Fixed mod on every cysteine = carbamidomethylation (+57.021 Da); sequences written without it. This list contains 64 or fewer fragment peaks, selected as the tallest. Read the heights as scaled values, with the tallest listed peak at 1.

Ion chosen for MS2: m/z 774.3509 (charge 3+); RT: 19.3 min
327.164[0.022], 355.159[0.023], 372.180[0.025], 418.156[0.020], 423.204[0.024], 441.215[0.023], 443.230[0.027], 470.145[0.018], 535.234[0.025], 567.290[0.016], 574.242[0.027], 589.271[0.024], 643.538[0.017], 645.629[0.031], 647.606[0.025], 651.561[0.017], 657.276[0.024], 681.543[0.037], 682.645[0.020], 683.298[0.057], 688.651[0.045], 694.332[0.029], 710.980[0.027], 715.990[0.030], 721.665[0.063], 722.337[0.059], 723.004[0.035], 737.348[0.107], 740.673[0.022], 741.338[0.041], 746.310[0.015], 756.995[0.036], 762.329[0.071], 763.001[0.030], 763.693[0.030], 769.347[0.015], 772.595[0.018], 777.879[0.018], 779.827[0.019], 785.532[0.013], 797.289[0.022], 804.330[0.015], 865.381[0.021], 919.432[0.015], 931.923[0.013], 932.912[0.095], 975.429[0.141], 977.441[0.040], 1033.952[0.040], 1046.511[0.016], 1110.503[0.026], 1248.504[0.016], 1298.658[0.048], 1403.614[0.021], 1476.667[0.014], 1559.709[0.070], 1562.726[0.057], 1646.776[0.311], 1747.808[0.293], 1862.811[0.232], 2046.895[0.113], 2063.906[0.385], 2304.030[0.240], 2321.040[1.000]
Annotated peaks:
567.290 y(5)
1298.658 y(13)
1559.709 y(16)
1646.776 y(17)
1747.808 y(18)
1862.811 y(19)
931.923 y(19)^2+
975.429 y(20)^2+
2063.906 y(21)
721.665 y(22)^3+
1110.503 y(23)^2+
740.673 y(23)^3+
372.180 b(4)
574.242 b(6)
762.329 b(8)
2046.895 y(21)-NH3
355.159 b(4)-NH3
441.215 b(5)-H2O
657.276 b(7)-H2O
1248.504 b(14)-H2O
2321.040 prec
418.156 int NSDT
Peptide: TGVNSDTSSSSGSVSSSRAYAASR
Probability correct: 90%
Modified residues: none; Elemental formula: C90H149N31O41; Backbone bonds with an ion: 10 of 23; Protein match: Fibroin 2A (A0A8K1SRZ6); Observed mass: 2320.031 Da

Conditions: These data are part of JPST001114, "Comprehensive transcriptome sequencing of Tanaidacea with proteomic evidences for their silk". organism=Zeuxo ezoensis. The sample was digested using trypsin. Tandem mass spectra were obtained on timsTOF Pro.